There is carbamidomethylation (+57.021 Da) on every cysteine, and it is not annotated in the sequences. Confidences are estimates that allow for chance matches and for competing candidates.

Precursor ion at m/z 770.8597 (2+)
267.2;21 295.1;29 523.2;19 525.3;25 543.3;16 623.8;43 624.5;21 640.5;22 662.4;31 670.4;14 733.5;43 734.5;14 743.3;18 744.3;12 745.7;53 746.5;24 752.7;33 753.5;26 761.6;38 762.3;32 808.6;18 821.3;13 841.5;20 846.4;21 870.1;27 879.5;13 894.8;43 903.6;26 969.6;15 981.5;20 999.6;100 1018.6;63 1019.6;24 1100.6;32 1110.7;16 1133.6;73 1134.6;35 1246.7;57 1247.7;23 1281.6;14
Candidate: YMIDN[Deamidated]GLASEADIK
Est. probability: 0.99
Runners-up: -
Modifications: deamidation on N5; Matched intensity: 49%; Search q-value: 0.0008; Measured neutral mass: 1539.705 Da
Identified fragments: {"a2": 267.2, "b2": 295.1, "b4": 523.2, "y12 2+": 623.8, "y6": 662.4, "y7": 733.5, "y7 isotope": 734.5, "precursor-H2O 2+": 761.6, "y8": 846.4, "b8": 879.5, "y9": 903.6, "y10": 1018.6, "y10 isotope": 1019.6, "y11": 1133.6, "y11 isotope": 1134.6, "y12": 1246.7, "y12 isotope": 1247.7, "b12": 1281.6}

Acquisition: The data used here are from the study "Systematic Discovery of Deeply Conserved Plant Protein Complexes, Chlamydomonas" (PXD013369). This one is from Chlamydomonas reinhardtii. Experimental condition: run type: fraction series; strain: UTEX 2337 (cell wall-less); material: whole cells; extract: nuclear extract (CelLytic PN kit); method: size exclusion fractionation (BioSep-SEC-s4000), Orbitrap Fusion; fraction: 34. Digestion enzyme: trypsin. Low-resolution MS/MS; allow 0.5 m/z on fragment masses.